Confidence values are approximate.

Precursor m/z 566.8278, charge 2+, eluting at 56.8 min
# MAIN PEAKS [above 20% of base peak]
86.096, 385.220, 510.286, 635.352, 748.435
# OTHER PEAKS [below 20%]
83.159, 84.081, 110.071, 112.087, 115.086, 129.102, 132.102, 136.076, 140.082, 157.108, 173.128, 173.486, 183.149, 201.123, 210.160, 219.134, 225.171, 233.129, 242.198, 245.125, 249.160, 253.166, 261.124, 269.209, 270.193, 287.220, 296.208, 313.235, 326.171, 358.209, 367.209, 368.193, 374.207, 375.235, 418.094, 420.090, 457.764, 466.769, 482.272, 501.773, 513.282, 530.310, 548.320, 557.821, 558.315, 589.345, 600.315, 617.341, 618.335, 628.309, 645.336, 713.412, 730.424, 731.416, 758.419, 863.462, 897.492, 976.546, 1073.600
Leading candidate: RLDPYLRSL
Assignment confidence: 0.99
Not ruled out: n/a
Modifications: none
Chemical formula: C51H85N15O14
Error: +0.9 ppm
Share of listed intensity explained: 68%
Backbone bonds with an ion: 8 of 8
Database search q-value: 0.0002
Organism: Homo sapiens
Neutral mass: 1131.641 Da
Peak annotations: 132.102 y1, 219.134 y2, 375.235 y3, 748.435 y6, 863.462 y7, 976.546 y8, 270.193 b2, 385.220 b3, 482.272 b4, 645.336 b5, 758.419 b6, 457.764 b7^2+, 201.123 y2-H2O, 358.209 y3-NH3, 730.424 y6-H2O, 731.416 y6-NH3, 253.166 b2-NH3, 367.209 b3-H2O, 368.193 b3-NH3, 233.129 b4-NH3^2+, 628.309 b5-NH3, 897.492 b7-NH3, 242.198 a2, 617.341 a5, 557.821 precursor-H2O^2+, 558.315 precursor-NH3^2+, 261.124 internal-PY, 326.171 internal-LDP, 374.207 internal-PYL, 530.310 internal-PYLR, 86.096 Imm-L/I, 112.087 Imm-R-NH3, 136.076 Imm-Y

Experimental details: Organism: Homo sapiens. Conditions of this sample: run type: fraction series; strain: SK-N-MC expressing HLA-A*02:01; material: cells; health: Ewing sarcoma; treatment: interferon gamma; dose: 100 IU/mL; time: 24 h; extract: HLA class I peptides (bb7.2 immunoprecipitation); fraction: 2. No protease step here; the peptides were measured undigested. Instrument: Orbitrap Fusion (fragmentation by HCD).